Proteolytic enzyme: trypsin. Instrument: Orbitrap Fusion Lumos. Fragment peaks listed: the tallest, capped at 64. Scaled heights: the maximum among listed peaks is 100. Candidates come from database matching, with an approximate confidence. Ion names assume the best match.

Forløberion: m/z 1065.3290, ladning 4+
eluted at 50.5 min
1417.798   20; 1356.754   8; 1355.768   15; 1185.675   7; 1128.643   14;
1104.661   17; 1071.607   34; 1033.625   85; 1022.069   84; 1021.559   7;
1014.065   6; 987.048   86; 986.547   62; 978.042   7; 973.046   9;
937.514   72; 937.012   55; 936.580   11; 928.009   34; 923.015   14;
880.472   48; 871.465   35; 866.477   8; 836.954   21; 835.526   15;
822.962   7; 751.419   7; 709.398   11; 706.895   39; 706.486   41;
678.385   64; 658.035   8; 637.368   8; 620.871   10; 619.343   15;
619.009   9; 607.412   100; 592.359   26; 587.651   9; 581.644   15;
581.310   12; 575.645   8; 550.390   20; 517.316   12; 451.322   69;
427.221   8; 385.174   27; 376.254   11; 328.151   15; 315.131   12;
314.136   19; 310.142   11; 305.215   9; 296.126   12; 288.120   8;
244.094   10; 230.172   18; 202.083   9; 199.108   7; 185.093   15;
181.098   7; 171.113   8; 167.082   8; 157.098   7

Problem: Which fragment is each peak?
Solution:
- y1 +K(+304.21), 451.32
- y2 +V, 550.39
- y3 +G, 607.41
- y4 +V, 706.49
- y5 +E, 835.53
- y6 +T, 936.58
- y7 +P, 1033.63
- y7^2, 517.32
- y8 +A, 1104.66
- y11 +PSE, 1417.80
- y11^2, 709.40
- b1 +(+304.21)-A, 376.25
- b3 +FN, 637.37
- b4 +N, 751.42
- b5^2 +K(+304.21), 592.36
- b6^2 +G, 620.87
- b7 +D, 1355.77
- b7^2, 678.39
- b8^2 +G, 706.90
- b10^2 +PY, 836.95
- b11^2 +S, 880.47
- b12^2 +L, 937.01
- b13^2 +V, 986.55
- b14^2 +A, 1022.07
- b15^2 +V, 1071.61
- b11-H2O^2, 871.47
- b12-H2O^2, 928.01
- b13-NH3^2, 978.04
- internal-VG, 157.10
- internal-PS-H2O, 167.08
- internal-VA, 171.11
- internal-PT-H2O, 181.10
- internal-PS, 185.09
- internal-PT, 199.11
- internal-NS, 202.08
- internal-QD, 244.09
- internal-SEA, 288.12
- internal-PSE-H2O, 296.13
- internal-PTE-H2O, 310.14
- internal-PSE, 314.14
- internal-AQD, 315.13
- internal-PTE, 328.15
- internal-APSE, 385.17
- internal-PTEV, 427.22
- tag ion, 305.22
- b12^2 iso1, 937.51
- b13^2 iso1, 987.05

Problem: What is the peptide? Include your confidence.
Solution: (+304.21)-AFNNK(+304.21)GDGPYSLVAVINSAQDAPSEAPTEVGVK(+304.21)
Confidence: near certain

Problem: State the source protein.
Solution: Contactin-1 (Cntn1, P12960), residues 788 to 820.